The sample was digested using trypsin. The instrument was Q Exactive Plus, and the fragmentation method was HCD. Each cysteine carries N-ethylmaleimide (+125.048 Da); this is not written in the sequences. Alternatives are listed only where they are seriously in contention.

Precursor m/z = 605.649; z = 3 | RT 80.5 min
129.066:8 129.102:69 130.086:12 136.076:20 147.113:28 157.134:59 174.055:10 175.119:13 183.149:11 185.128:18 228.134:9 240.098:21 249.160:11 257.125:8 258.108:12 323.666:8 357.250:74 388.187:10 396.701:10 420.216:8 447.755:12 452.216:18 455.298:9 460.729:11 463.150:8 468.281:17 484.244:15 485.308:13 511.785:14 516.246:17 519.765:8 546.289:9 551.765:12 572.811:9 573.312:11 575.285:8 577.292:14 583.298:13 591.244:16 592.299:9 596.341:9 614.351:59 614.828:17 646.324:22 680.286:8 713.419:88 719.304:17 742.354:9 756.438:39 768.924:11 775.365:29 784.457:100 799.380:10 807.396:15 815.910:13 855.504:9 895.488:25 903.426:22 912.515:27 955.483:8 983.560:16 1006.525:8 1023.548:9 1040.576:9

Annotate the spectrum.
{"y1": 147.113, "y3": 357.250, "y4": 485.308, "y5": 614.351, "y6": 713.419, "y7": 784.457, "y8": 912.515, "y9": 1040.576, "y14++": 815.910, "b2": 185.128, "b5": 575.285, "b6": 646.324, "b6++": 323.666, "b7": 775.365, "b7++": 388.187, "b8": 903.426, "b8++": 452.216, "b9++": 516.246, "b10++": 551.765, "y1-H2O": 129.102, "y1-NH3": 130.086, "y4-NH3": 468.281, "y5-H2O": 596.341, "y8-NH3": 895.488, "y8-H2O++": 447.755, "y9-NH3": 1023.548, "y9-H2O++": 511.785, "y14-NH3++": 807.396, "b11-H2O++": 592.299, "a2": 157.134, "internal EQ-H2O": 240.098, "internal QQ": 257.125, "internal EQ": 258.108, "internal DM[Oxidation]AE": 463.150}

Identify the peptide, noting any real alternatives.
ALKDM[Oxidation]AEQQAVEQPLK
ID confidence: 99%
Not ruled out: none in contention

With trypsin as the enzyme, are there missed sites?
Total missed: 1 (after K3).

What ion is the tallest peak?
m/z 784.457 is y7: the last 7 residues (AVEQPLK), charge 1+.